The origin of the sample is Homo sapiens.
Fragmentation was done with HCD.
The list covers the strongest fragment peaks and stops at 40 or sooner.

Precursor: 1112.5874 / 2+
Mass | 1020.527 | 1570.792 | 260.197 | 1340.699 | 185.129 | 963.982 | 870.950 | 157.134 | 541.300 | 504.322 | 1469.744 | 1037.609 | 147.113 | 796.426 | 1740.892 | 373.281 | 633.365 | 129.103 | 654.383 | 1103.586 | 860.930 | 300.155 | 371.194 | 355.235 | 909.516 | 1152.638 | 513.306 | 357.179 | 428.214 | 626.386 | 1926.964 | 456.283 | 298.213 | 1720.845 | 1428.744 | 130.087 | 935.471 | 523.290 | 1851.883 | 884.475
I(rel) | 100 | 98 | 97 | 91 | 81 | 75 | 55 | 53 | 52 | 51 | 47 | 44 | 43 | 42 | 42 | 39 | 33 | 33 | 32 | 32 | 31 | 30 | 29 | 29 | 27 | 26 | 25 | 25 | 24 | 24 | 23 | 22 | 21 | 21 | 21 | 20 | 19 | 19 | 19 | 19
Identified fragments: {"147.113": "y1", "260.197": "y2", "373.281": "y3", "504.322": "y4", "633.365": "y5", "796.426": "y6", "909.516": "y7", "1037.609": "y8", "1152.638": "y9", "1340.699": "y11", "1469.744": "y12", "1570.792": "y13", "1740.892": "y15", "870.950": "y15 2+", "935.471": "y16 2+", "1926.964": "y17", "963.982": "y17 2+", "1020.527": "y18 2+", "185.129": "b2", "298.213": "b3", "355.235": "b4", "541.300": "b6", "654.383": "b7", "884.475": "b9", "1428.744": "b14", "1720.845": "b16", "860.930": "b16 2+", "1851.883": "b17", "129.103": "y1-H2O", "130.087": "y1-NH3", "523.290": "b6-H2O", "157.134": "a2", "513.306": "a6", "626.386": "a7", "1103.586": "precursor-H2O 2+", "300.155": "internal IGE", "357.179": "internal IGEG"}
First choice: AIIGEGLTEGMDKLYEMILK - 0.99
PTMs: none
Mass error: +3.2 ppm
Matched intensity: 95%
Cleavages seen: 17 of 19
Organism: Homo sapiens
Precursor neutral mass: 2223.160 Da
Order taken from the database: A1-I2, G10-M11